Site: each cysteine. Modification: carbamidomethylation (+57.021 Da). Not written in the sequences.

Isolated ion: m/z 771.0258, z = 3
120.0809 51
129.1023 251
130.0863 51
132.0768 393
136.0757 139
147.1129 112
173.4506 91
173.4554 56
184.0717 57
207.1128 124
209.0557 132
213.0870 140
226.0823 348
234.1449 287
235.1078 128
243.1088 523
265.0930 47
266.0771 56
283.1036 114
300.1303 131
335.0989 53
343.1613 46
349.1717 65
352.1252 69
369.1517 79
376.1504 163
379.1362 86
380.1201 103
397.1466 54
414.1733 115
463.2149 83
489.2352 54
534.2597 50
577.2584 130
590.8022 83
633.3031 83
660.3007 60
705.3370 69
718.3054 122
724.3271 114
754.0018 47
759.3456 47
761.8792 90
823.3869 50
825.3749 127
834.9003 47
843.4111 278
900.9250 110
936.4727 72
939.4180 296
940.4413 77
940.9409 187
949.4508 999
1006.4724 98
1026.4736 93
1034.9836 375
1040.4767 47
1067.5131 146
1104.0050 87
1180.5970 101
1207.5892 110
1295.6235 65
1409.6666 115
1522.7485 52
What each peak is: 147.1129 y1 +K | 234.1449 y2 +S | 349.1717 y3 +D | 463.2149 y4 +N | 577.2584 y5 +N | 724.3271 y6 +F | 825.3749 y7 +T | 939.4180 y8 +N | 1067.5131 y9 +K | 534.2597 y9²⁺ | 1180.5970 y10 +L | 590.8022 y10²⁺ | 1295.6235 y11 +D | 1409.6666 y12 +N | 705.3370 y12²⁺ | 1522.7485 y13 +L | 761.8792 y13²⁺ | 843.4111 y14²⁺ +Y | 900.9250 y15²⁺ +D | 949.4508 y16²⁺ +P | 1006.4724 y17²⁺ +N | 1034.9836 y18²⁺ +G | 243.1088 b2 +NQ | 300.1303 b3 +G | 414.1733 b4 +N | 129.1023 y1-H2O | 130.0863 y1-NH3 | 834.9003 y14-NH3²⁺ | 940.4413 y16-H2O²⁺ | 940.9409 y16-NH3²⁺ | 1026.4736 y18-NH3²⁺ | 226.0823 b2-NH3 | 283.1036 b3-NH3 | 397.1466 b4-NH3 | 213.0870 int. PD | 343.1613 int. LND | 376.1504 int. PDY | 489.2352 int. PDYL | 718.3054 int. PDYLND | 120.0809 Imm-F | 136.0757 Imm-Y
Interpretation: NQGNPDYLNDLKNTFNNDSK
Reliability: confident
Calculated monoisotopic mass: 2310.0513 Da
Explained intensity: 76%
Bonds covered: 18 of 19
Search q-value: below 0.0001
From protein: Uncharacterized protein (SMUL_2016, A0AA86APK9)
Protein positions: 29-48
Protein's organism: Sulfurospirillum multivorans
Observed mass: 2310.056 Da

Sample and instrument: Species listed for the study: Sulfurospirillum multivorans and Sulfurospirillum cavolei NBRC 109482. Recorded for this sample: material: cells; extract: crude extract, short SDS gel cleanup. Protein cleavage by trypsin. Instrument: Orbitrap Fusion (fragmentation by HCD).